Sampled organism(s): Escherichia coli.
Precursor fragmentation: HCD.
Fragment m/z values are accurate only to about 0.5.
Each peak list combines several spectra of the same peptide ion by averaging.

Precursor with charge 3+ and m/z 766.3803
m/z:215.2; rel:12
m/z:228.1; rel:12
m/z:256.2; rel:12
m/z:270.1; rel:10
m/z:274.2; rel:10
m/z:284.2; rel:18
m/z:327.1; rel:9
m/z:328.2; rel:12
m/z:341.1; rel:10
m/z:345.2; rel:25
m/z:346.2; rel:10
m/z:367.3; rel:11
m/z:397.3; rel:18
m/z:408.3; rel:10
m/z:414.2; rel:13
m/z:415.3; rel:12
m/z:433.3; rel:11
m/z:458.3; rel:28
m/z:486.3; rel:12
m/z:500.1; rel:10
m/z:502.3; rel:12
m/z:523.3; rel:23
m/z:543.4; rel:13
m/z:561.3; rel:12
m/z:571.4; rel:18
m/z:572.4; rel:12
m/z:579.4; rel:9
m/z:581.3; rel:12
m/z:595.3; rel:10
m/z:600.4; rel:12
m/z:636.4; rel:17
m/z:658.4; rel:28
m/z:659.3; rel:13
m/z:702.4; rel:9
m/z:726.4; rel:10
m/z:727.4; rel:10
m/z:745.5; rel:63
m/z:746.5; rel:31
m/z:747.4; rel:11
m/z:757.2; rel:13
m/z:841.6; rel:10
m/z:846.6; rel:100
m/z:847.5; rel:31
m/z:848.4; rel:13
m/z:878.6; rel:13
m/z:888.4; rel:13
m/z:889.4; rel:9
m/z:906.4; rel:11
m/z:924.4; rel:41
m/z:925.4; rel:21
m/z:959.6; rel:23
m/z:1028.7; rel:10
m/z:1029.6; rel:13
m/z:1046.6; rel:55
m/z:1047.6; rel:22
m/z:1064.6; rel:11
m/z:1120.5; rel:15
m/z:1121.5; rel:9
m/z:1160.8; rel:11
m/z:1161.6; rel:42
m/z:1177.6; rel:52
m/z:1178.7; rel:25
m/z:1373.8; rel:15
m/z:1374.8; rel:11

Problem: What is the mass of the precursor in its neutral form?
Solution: The value is 2296.119 Da, the product of (m/z − 1.00728) and 3.

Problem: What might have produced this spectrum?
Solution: STGADFGC[+57.0215]QPVMSLTSSLIAVR, 0.99

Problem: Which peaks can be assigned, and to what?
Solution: 228.1 is b3-H2O, 256.2 is y2-H2O, 274.2 is y2, 328.2 is y3-NH3, 345.2 is y3, 414.2 is b5-H2O, 458.3 is y4, 571.4 is y5, 579.4 is b6, 658.4 is y6, 659.3 is y6 13C, 726.4 is b14++, 745.5 is y7, 746.5 is y7 13C, 846.6 is y8, 847.5 is y8 13C, 906.4 is b9-H2O, 924.4 is b9, 925.4 is b9 13C, 959.6 is y9, 1028.7 is y10-H2O, 1046.6 is y10, 1047.6 is y10 13C, 1120.5 is b11, 1121.5 is b11 13C, 1177.6 is y11, 1178.7 is y11 13C, 1373.8 is y13, 1374.8 is y13 13C

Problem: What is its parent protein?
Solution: Alanine racemase, biosynthetic (alr, P0A6B4), residues 224 to 245.

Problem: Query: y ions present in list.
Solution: y2, y3, y4, y5, y6, y7, y8, y9, y10, y11 and y13.

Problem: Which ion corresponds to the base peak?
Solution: The ion y8 gives the peak at m/z 846.6; it corresponds to the last 8 residues (TSSLIAVR), charge 1+.

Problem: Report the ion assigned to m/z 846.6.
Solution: Identity of m/z 846.6: y8 - the last 8 residues (TSSLIAVR), charge 1+.